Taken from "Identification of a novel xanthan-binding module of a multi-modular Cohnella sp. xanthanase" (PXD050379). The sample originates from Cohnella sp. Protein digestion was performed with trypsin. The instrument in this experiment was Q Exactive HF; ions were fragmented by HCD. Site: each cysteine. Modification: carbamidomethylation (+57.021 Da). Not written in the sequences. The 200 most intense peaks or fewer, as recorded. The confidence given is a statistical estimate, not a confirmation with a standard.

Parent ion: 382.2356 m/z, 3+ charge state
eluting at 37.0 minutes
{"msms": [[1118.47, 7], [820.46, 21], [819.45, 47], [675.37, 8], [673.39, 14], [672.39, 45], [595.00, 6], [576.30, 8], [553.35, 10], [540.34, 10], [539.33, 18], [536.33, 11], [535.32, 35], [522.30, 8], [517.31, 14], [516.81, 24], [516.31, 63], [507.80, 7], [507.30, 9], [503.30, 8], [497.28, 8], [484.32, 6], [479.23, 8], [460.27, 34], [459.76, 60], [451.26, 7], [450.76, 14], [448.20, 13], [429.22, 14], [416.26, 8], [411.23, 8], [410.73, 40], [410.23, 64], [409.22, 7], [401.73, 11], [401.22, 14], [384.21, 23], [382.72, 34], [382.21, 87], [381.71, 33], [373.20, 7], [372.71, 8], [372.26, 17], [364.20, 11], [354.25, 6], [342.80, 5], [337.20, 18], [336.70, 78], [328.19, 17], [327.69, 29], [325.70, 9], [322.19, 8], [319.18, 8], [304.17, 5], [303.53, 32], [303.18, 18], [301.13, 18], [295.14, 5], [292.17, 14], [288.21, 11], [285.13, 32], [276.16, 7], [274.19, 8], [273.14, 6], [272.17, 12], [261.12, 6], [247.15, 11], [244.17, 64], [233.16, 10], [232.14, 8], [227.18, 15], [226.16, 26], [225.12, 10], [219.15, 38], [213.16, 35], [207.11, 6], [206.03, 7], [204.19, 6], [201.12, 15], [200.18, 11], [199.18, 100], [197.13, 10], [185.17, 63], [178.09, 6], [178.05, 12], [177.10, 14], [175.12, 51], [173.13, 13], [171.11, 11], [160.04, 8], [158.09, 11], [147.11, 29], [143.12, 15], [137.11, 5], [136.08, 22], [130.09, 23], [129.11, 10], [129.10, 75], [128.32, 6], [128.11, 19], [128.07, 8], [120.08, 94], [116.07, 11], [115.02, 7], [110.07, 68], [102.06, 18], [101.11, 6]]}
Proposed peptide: IIVFHYKPK
Probability: 0.99
Chemical formula: C58H89N13O11
Calculated mass: 1143.6805 Da
Precursor error: +3.9 ppm
Matched intensity: 63%
Backbone bonds with an ion: 8 of 8
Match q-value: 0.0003
Protein match: Large ribosomal subunit protein bL21 (rplU, A0ABT6TDL0)
Protein positions: 72-80
Precursor neutral mass: 1143.685 Da
Order not fixed by the main ion series: none
Marked peaks: 101.11 immonium K, 110.07 immonium H, 120.08 immonium F, 129.10 y1-H2O, 130.09 y1-NH3, 136.08 immonium Y, 147.11 y1, 185.17 internal-IV-CO, 199.18 a2, 200.18 a2 iso1, 213.16 internal-IV, 219.15 internal-VF-CO, 226.16 y2-H2O, 227.18 b2, 244.17 y2, 247.15 internal-VF, 273.14 internal-HY-CO, 285.13 internal-FH, 292.17 internal-YK, 301.13 internal-HY, 336.70 y5^2+, 337.20 y5^2+ iso1, 354.25 y3-H2O, 372.26 y3, 384.21 internal-VFH, 410.23 y6^2+, 410.73 y6^2+ iso1, 429.22 internal-HYK, 448.20 internal-FHY, 459.76 y7^2+, 460.27 y7^2+ iso1, 497.28 internal-IVFH, 516.31 y8^2+, 516.81 y8^2+ iso1, 517.31 y4-H2O, 535.32 y4, 536.33 y4 iso1, 672.39 y5, 673.39 y5 iso1, 819.45 y6, 820.46 y6 iso1